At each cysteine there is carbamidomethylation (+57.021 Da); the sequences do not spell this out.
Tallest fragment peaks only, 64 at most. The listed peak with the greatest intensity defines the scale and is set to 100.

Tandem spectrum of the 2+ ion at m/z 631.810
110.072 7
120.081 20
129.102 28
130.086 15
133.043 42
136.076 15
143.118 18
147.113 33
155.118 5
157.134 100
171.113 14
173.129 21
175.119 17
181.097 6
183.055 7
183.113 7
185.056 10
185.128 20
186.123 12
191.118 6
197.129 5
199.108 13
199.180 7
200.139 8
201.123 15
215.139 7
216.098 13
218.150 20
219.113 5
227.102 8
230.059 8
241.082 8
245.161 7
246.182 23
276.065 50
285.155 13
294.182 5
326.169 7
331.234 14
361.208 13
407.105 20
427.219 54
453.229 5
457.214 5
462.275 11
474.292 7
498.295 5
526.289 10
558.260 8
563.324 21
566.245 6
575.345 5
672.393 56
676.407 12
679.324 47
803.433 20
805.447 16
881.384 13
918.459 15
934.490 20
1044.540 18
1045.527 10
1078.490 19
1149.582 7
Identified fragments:
* 147.113 = y1 +K
* 246.182 = y2 +V
* 361.208 = y3 +D
* 474.292 = y4 +L
* 575.345 = y5 +T
* 672.393 = y6 +P
* 803.433 = y7 +M
* 918.459 = y8 +D
* 1078.490 = y9 +C
* 185.128 = b2 +AI
* 129.102 = y1-18
* 130.086 = y1-17
* 157.134 = a2
* 407.105 = CDM internal
* 427.219 = PTLD internal
* 526.289 = PTLDV internal
* 133.043 = imm(C(cam))
Top candidate: AICDMPTLDVK
Est. probability: 0.99
Mods: only the fixed ones
Calculated mass: 1261.6046 Da
Share of listed intensity explained: 45%
Cleavages seen: 9 of 10
Observed mass: 1261.605 Da

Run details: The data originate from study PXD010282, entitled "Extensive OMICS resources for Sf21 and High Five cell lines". Species in the dataset: Spodoptera frugiperda and Trichoplusia ni. Conditions of this sample: strain: Sf21; material: cells; extract: tryptic peptides, high pH reversed-phase prefractionated; method: MaxQuant Andromeda peak list, HCD FTMS. Proteins were proteolysed with trypsin. The peak lists were processed by MaxQuant, which moves fragments of known charge to their 1+ m/z.